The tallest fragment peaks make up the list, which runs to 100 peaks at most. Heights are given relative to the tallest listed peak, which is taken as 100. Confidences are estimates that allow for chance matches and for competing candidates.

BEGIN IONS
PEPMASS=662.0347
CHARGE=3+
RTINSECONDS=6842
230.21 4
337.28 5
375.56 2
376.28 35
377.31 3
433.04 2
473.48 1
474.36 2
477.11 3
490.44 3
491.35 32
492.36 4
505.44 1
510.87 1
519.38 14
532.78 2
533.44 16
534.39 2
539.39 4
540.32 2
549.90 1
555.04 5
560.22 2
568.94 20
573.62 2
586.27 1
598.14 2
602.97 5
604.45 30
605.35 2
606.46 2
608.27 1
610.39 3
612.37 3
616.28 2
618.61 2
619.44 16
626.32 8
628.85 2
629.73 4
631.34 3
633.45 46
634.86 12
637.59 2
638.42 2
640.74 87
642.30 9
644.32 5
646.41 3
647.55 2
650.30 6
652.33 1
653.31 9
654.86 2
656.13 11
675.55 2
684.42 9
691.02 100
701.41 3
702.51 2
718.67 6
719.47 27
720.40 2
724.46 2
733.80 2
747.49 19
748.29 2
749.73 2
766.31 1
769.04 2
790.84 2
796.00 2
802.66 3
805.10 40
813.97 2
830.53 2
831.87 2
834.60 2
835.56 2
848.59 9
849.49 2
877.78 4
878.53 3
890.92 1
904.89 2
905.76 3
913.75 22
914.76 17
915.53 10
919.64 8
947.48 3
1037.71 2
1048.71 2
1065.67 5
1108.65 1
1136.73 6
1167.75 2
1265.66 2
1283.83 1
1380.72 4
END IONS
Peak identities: none made
ID: no reliable match

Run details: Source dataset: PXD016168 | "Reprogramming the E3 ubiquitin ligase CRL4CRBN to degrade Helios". Derived from Homo sapiens. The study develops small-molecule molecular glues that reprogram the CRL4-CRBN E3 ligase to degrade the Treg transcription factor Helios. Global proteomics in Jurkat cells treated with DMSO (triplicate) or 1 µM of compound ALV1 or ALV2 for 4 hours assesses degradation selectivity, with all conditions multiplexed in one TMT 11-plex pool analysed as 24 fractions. Enzyme: trypsin. Peptides were fragmented with CID and the spectra were recorded on Orbitrap Fusion Lumos. Fragments were measured at unit resolution, so match them within 0.5 m/z.